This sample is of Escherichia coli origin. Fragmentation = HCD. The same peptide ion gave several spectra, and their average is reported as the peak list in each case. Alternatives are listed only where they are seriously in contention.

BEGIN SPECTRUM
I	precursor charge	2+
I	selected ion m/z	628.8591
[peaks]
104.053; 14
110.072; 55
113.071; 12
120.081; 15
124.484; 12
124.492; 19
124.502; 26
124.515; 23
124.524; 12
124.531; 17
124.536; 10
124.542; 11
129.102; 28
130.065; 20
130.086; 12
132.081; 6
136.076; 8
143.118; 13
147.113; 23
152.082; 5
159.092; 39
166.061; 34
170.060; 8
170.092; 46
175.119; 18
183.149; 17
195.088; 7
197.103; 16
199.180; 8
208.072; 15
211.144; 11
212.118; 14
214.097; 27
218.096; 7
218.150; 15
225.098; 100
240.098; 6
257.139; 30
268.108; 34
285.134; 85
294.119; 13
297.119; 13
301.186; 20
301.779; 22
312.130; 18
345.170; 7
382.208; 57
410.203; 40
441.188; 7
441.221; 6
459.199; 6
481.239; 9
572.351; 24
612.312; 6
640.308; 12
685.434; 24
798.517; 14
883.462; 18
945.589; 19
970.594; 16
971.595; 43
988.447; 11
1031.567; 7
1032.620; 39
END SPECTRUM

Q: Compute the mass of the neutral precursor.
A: 1255.704 Da, the result of (m/z minus 1.00728) times 2.

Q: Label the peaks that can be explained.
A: 225.10 (b2) | 110.07 (immonium H) | 1032.62 (y10) | 685.43 (y7) | 572.35 (y6) | 945.59 (y9) | 175.12 (y1) | 312.13 (b3) | 197.10 (a2) | 120.08 (immonium F) | 798.52 (y8) | 294.12 (b3-H2O) | 441.19 (b4-H2O) | 459.20 (b4)

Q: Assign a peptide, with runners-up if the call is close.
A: SHSFLLGGAVLR
Estimated confidence: 0.99
Next best: n/a

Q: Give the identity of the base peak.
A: The signal at m/z 225.098 corresponds to b2, namely the first 2 residues (SH), charge 1+.

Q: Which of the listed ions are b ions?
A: b2, b3 and b4.

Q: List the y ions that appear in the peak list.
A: y1, y6, y7, y8, y9 and y10.